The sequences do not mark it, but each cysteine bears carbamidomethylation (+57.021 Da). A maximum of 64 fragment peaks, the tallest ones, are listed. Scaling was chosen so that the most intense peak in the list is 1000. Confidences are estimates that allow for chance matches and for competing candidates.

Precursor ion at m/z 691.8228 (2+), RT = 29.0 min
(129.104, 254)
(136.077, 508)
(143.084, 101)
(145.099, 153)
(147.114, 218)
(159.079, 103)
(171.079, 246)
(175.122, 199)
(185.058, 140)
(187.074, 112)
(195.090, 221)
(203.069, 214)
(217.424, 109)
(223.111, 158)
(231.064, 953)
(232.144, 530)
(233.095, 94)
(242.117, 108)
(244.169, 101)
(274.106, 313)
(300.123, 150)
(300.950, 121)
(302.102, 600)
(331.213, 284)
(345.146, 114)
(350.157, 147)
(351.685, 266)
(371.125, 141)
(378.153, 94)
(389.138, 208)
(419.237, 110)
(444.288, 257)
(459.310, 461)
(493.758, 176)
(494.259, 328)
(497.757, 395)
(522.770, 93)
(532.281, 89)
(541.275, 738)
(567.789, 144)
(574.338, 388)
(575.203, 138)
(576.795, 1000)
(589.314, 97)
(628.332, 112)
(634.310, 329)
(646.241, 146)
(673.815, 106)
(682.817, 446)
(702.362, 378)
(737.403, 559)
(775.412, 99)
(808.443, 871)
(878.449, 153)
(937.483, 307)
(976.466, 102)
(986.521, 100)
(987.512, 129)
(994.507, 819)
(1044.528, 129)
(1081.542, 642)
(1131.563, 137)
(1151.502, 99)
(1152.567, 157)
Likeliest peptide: DDASGEAYDKVGR (prob. 99%)
Chemical formula: C56H87N17O24
Explained intensity: 68%
Protein match: tRNA N6-adenosine threonylcarbamoyltransferase (tsaD, A0A7Z8D0S6)
Location: 163-175
Organism: Carnobacterium divergens
Measured neutral mass: 1381.631 Da
Ion assignments:
y1	175.12
y2	232.14
y3	331.21
y4	459.31
y5	574.34
y6	737.40
y7	808.44
y8	937.48
y9	994.51
y9++	497.76
y10	1081.54
y10++	541.28
y11++	576.80
y12++	634.31
b2	231.06
b3	302.10
b4	389.14
b6	575.20
b7	646.24
b11	1151.50
y11-H2O++	567.79
b4-H2O	371.13
a2	203.07
a3	274.11
p-H2O++	682.82
internal AS	159.08
internal DA	187.07
internal ASGE	345.15
immonium Y	136.08

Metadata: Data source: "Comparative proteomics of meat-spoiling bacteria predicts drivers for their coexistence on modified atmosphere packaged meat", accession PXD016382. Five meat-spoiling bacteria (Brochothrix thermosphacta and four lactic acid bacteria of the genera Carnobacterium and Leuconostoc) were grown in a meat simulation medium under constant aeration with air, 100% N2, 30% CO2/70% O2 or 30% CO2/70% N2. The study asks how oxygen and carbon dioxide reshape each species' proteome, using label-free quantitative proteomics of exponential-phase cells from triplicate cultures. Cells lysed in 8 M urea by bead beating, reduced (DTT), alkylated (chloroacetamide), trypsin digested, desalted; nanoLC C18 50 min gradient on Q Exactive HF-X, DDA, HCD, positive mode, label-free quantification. Sample conditions: material: bacterial cells; medium: meat simulation medium; time: exponential growth phase. Enzymatic digestion was performed using trypsin. Data were collected with HCD fragmentation on Q Exactive HF-X.